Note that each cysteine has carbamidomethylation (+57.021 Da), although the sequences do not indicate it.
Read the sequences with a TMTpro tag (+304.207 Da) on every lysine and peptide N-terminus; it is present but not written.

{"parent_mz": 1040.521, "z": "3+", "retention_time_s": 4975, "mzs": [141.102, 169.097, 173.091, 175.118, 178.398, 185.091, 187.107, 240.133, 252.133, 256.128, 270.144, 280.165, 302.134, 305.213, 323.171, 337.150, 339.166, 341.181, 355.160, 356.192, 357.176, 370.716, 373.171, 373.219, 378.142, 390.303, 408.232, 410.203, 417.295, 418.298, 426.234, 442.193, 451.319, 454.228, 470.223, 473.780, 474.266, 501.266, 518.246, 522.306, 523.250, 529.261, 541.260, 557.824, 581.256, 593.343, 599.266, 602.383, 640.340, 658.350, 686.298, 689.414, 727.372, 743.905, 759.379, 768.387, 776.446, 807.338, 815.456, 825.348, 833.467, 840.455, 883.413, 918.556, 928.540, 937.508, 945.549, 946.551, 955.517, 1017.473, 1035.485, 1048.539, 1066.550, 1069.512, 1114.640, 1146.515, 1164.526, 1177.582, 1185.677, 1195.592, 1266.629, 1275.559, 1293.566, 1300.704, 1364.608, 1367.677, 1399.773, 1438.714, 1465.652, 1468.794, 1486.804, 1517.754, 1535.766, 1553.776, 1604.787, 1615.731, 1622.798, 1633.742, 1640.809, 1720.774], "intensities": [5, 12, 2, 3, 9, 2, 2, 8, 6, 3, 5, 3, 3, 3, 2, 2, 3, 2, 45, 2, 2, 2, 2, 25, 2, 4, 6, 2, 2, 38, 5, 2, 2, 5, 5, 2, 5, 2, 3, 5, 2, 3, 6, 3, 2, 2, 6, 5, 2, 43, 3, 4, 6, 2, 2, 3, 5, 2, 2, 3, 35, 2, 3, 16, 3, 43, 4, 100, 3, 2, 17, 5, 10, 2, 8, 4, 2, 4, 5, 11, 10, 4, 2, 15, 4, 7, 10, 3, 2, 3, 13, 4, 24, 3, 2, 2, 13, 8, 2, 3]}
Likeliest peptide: LPSSSGLPAADVSPATAEEPLS(ph)PSTPTR, firm, 99%
PTMs: phosphorylation on S22 | Chemical formula: C125[13C]7H217N32[15N]2O50P | Theoretical neutral mass: 3118.5396 Da | Matched intensity: 87% | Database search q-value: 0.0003 | From protein: Zinc finger ZZ-type and EF-hand domain-containing protein 1 (ZZEF1, O43149) | Residues: 1497-1524 | Species: Homo sapiens | Observed mass: 3118.541 Da
Interpreted peaks: 946.551 b7, 355.160 PAAD internal, 937.508 y9-H3PO4, 658.350 y6, 418.298 b1, 833.467 b6, 373.219 y3, 1535.766 y15-H3PO4, 1035.485 y9, 918.556 a7, 1300.704 b11, 1622.798 y16-H3PO4, 1486.804 b13, 169.097 PA internal, 1195.592 y11-H3PO4, 1399.773 b12, 1066.550 y10-H3PO4, 1266.629 y12-H3PO4, 240.133 PAA internal, 1114.640 b9, 1633.742 y15, 1367.677 y13-H3PO4, 599.266 PATAEE internal, 541.260 PAADVS internal, 252.133 PAT-H2O internal, 727.372 y7-H3PO4, 1185.677 b10, 474.266 y4, 776.446 b5, 141.102 PA-CO internal, 470.223 PATAE internal, 454.228 PAADV internal, 270.144 PAT internal, 602.383 b3, 689.414 b4, 1275.559 y11-H2O, 390.303 a1, 1364.608 y12, 1146.515 y10-H2O, 302.134 DVS internal, 305.213 tag ion, 1438.714 y14-H3PO4, 175.118 y1, 1468.794 b13-H2O, 1720.774 y16, 928.540 b7-H2O, 768.387 y15-H3PO4++, 256.128 SPA internal, 529.261 PSSSGL internal, 825.348 y7, 518.246 y9++, 187.107 VS internal, 341.181 PATA internal, 815.456 b6-H2O, 840.455 y8-H3PO4, 1465.652 y13, 357.176 AADV internal, 173.091 AT internal, 373.171 ADVS internal, 807.338 y7-H2O, 378.142 PLS(ph) internal, 185.091 PS internal, 640.340 y6-H2O, 1615.731 y15-H2O, 1164.526 y10, 1293.566 y11, 1017.473 y9-H2O, 356.192 y3-NH3

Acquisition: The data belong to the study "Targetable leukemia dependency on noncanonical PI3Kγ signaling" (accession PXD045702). The sample under study is from Homo sapiens. The sample: extract: phosphopeptide enrichment (Fe-NTA). Protein digestion was performed with trypsin. Run on Orbitrap Fusion Lumos, fragmented with HCD.